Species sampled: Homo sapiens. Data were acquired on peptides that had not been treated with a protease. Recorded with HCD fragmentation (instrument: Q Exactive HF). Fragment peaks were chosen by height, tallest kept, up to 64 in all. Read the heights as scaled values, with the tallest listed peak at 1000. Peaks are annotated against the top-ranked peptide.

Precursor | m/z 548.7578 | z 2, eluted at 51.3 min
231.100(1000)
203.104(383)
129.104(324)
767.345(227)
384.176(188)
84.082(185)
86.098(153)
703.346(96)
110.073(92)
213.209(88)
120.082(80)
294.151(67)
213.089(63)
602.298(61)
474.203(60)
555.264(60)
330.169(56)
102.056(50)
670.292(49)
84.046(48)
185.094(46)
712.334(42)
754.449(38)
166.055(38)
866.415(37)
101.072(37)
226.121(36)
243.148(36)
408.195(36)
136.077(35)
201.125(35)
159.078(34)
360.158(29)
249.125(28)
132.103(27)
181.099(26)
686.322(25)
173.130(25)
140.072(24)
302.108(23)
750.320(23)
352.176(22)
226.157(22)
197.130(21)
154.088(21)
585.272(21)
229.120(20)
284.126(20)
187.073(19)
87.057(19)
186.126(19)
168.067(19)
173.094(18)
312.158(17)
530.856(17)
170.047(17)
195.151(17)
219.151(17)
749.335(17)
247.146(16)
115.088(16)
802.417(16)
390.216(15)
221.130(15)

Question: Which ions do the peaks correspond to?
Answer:
- y1 +M(ox), 166.055
- y2 +K, 294.151
- y3 +N, 408.195
- y4 +F, 555.264
- y5 +D, 670.292
- y6 +P, 767.345
- y6 2+, 384.176
- y7 +V, 866.415
- b2 +TE, 231.100
- b3 +V, 330.169
- y6-CH4SO, 703.346
- y6-H2O, 749.335
- y6-NH3, 750.320
- y6-CH4SO 2+, 352.176
- y7-CH4SO, 802.417
- b2-H2O, 213.089
- b3-H2O, 312.158
- a2, 203.104
- int VP, 197.130
- int EV-CO, 201.125
- int EV, 229.120
- int NK, 243.148
- int PDF, 360.158
- int FNK, 390.216
- int PDFN, 474.203
- int PDFNK, 602.298
- Imm-E-H2O, 84.046
- Imm-K-NH3, 84.082
- Imm-N, 87.057
- Imm-E, 102.056
- Imm-F, 120.082

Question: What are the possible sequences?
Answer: TEVPDFNKM(ox)
Match probability: 0.99